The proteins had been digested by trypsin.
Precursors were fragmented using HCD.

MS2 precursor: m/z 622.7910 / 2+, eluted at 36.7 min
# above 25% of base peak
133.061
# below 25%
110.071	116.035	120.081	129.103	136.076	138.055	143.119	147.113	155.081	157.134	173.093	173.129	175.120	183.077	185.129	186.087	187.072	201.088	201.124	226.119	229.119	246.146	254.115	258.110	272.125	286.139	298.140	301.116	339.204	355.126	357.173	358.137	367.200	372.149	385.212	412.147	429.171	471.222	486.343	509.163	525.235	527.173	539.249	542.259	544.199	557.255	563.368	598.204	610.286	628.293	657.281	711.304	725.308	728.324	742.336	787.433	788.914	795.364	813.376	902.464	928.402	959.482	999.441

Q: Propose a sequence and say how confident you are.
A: EAALGDANADAIN, 99%

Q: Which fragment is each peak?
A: y1-NH3 116.035; y1 133.061; AL-CO internal 157.134; a2 173.093; b2-H2O 183.077; AL internal 185.129; AN internal 186.087; DA internal 187.072; b2 201.088; y2-NH3 229.119; y2 246.146; b3-H2O 254.115; ADA internal 258.110; b3 272.125; LGD internal 286.139; DAN internal 301.116; GDAN internal 358.137; b4-H2O 367.200; b4 385.212; b6-H2O 539.249; b6 557.255; b7-H2O 610.286; b7 628.293; b8-NH3 725.308; b8 742.336; b9-H2O 795.364; b9 813.376; b10 928.402; b11 999.441

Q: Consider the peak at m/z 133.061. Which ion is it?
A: That's y1 at m/z 133.061, in other words the last residue (N), charge 1+.